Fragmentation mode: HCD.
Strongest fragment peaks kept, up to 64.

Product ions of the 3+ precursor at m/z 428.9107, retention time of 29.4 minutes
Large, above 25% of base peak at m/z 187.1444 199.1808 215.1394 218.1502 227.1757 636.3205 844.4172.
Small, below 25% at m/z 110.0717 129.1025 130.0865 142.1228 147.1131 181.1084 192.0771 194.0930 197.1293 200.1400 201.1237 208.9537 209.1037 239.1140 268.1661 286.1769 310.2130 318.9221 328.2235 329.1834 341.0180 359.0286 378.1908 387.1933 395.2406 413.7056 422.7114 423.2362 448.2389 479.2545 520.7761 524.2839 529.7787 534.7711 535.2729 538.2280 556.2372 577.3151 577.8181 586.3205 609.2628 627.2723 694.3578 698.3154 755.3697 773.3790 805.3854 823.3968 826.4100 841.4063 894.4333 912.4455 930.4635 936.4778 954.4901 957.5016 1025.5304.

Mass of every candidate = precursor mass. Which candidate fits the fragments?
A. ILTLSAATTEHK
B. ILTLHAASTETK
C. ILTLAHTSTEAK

Choice C (ILTLAHTSTEAK). Totals of matched b and y ions: 9 for A, 10 for B and 15 for C.

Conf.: 0.99
Matched peaks: {"immonium H": 110.07, "y1-H2O": 129.10, "y1-NH3": 130.09, "y1": 147.11, "int AH-CO": 181.11, "int LT-CO": 187.14, "int LT-H2O": 197.13, "a2": 199.18, "y2-H2O": 200.14, "y2-NH3": 201.12, "int AH": 209.10, "int LT": 215.14, "y2": 218.15, "b2": 227.18, "int HT": 239.11, "int TLA-H2O": 268.17, "int TLA": 286.18, "b3-H2O": 310.21, "b3": 328.22, "y3-H2O": 329.18, "y7-H2O^2+": 378.19, "y7^2+": 387.19, "y8-H2O^2+": 413.71, "y8^2+": 422.71, "precursor-NH3^3+": 423.24, "y4": 448.24, "y9^2+": 479.25, "y10-H2O^2+": 520.78, "y10^2+": 529.78, "y5": 535.27, "y11-H2O^2+": 577.32, "y11-H2O^2+ isotope": 577.82, "y11^2+": 586.32, "y6": 636.32, "y7-H2O": 755.37, "y7": 773.38, "y8-H2O": 826.41, "y8": 844.42, "y9": 957.50}